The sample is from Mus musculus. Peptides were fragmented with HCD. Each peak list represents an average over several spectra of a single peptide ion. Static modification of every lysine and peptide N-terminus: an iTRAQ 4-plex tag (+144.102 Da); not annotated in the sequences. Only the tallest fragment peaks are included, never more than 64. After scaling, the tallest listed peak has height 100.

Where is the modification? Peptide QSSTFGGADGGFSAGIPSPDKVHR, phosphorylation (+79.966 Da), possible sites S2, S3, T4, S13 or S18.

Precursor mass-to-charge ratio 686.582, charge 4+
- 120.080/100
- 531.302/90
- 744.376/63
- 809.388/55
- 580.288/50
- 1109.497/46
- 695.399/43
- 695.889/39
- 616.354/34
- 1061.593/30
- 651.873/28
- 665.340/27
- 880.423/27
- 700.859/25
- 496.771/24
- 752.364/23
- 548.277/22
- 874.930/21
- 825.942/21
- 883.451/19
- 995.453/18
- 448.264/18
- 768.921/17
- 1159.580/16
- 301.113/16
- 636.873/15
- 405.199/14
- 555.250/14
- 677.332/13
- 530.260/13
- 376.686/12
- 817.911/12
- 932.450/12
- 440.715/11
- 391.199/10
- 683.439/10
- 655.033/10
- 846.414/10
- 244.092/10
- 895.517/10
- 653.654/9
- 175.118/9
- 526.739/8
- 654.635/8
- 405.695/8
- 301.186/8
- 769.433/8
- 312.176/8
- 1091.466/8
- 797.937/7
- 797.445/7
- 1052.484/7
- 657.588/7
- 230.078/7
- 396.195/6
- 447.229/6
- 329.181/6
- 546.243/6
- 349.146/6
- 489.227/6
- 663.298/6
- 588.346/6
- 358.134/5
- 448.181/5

The site is S18: QSSTFGGADGGFSAGIPS[Phospho]PDKVHR. S18, not S13, is consistent with y8^2 at 580.288, y10^2 at 665.340 and y11^2 at 700.859. Take y8^2 at 580.288, y12^2 at 744.376 and b7 at 809.388: this evidence fits S18 and not T4. Agreement with y8^2 at 580.288, y12^2 at 744.376 and b7 at 809.388 is found for S18 but not for S3.

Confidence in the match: near certain
Peak identities:
y1 175.118
y2 312.176
y4 683.439
y6 895.517
y6^2 448.264
y8 1159.580
y8^2 580.288
y10^2 665.340
y11^2 700.859
y12^2 744.376
y13^2 817.911
y14^2 846.414
y15^2 874.930
y16^2 932.450
b3 447.229
b4 548.277
b6 752.364
b7 809.388
b8 880.423
b9 995.453
b10 1052.484
b11 1109.497
y8-H3PO4 1061.593
y8-H3PO4^2 531.302
y10-H3PO4^2 616.354
y11-H3PO4^2 651.873
y13-H3PO4^2 768.921
y15-H3PO4^2 825.942
y16-H3PO4^2 883.451
b4-H2O 530.260
b5-H2O 677.332
internal DGG 230.078
internal GAD 244.092
internal GGAD 301.113
internal SAGI 329.181
internal GGFS 349.146
F immonium 120.080
y13-H3PO4^2 M+1 769.433